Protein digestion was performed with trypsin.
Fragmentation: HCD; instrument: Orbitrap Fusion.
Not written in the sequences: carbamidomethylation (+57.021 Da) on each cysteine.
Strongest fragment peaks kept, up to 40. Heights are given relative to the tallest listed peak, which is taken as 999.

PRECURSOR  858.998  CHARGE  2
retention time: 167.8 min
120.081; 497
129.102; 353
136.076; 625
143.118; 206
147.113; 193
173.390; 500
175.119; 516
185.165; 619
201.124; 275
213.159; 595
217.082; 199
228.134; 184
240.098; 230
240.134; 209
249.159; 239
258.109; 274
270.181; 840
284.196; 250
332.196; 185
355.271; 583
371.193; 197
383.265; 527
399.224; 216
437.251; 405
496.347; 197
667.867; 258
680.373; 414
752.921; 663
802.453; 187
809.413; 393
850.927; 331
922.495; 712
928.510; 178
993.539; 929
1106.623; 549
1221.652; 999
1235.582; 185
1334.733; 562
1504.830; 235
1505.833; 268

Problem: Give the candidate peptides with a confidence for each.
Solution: LVGLLDLALEKDYVR (0.99)

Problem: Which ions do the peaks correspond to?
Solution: y1 = 175.119 | y3 = 437.251 | y5 = 680.373 | y6 = 809.413 | y7 = 922.495 | y8 = 993.539 | y9 = 1106.623 | y10 = 1221.652 | y11 = 1334.733 | y11++ = 667.867 | y13 = 1504.830 | y13++ = 752.921 | y14++ = 802.453 | b2 = 213.159 | b3 = 270.181 | b4 = 383.265 | b5 = 496.347 | a2 = 185.165 | a4 = 355.271 | internal GLL = 284.196 | internal GLLD = 399.224 | imm(Y) = 136.076 | y13 M+1 = 1505.833

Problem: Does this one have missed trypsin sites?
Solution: 1 found, after K11.

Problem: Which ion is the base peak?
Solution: The ion y10 accounts for m/z 1221.652: the last 10 residues (DLALEKDYVR), charge 1+.